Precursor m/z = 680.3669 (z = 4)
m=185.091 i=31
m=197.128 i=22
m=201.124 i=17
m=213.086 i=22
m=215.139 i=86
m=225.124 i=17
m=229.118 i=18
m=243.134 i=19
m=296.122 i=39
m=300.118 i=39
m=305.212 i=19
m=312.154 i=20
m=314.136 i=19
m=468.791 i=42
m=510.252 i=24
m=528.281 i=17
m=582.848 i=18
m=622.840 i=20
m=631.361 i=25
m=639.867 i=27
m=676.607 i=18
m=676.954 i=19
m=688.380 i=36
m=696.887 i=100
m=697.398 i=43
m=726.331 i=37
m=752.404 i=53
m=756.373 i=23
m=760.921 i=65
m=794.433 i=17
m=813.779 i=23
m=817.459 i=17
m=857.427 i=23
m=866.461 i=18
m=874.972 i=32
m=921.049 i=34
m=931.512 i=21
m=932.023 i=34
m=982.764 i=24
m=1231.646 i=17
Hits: {"EISPDTTLLDLQNNDISELRK[+304.2071]": 0.90}
Mods: a TMTpro tag on K21
Elemental formula: C110[13C]7H197N29[15N]2O42
Mass error: -0.8 ppm
Matched intensity: 72%
Backbone bonds with an ion: 9 of 20
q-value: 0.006
From protein: Biglycan (BGN, P21810)
Taxon: Homo sapiens
Observed mass: 2717.438 Da
Interpreted peaks:
- internal SP, 185.09
- internal IS, 201.12
- internal PD, 213.09
- a2, 215.14
- b2-H2O, 225.12
- internal LD, 229.12
- b2, 243.13
- internal PDT-H2O, 296.12
- internal SPD, 300.12
- intact tag, 305.21
- b3-H2O, 312.15
- internal PDT, 314.14
- y5++, 468.79
- y7++, 582.85
- y8-NH3++, 631.36
- y8++, 639.87
- y9-NH3++, 688.38
- y9++, 696.89
- b7-H2O, 726.33
- y10-NH3++, 752.40
- y10++, 760.92
- y11++, 817.46
- b8, 857.43
- y12-NH3++, 866.46
- y12++, 874.97
- y13++, 931.51

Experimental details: The analysed material came from Homo sapiens. Sample conditions: run type: fraction series; material: spinal cord tissue; extract: high-pH reversed-phase peptide fraction; fraction: 58. The digesting enzyme was trypsin. Mass spectrometer Orbitrap Astral, fragmentation HCD.